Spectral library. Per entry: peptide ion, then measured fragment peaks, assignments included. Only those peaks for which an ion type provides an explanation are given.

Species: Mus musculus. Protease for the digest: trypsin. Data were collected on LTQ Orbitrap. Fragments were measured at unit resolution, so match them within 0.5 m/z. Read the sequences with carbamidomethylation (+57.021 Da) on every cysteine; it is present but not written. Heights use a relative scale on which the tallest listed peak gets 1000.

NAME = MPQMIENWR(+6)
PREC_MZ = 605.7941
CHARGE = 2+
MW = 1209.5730
229.1 / 109 b2
350.3 / 126 y2-NH3
357.4 / 150 b3
471.2 / 129 b4-NH3
481.1 / 451 y3
491.8 / 487 y7++
540.3 / 1000 y8++
596.6 / 728 p-H2O++
610.4 / 157 y4
705.3 / 112 y5-H2O
723.5 / 491 y5
724.6 / 119 y5 isotope
854.5 / 99 y6
END
Estimated confidence: 0.99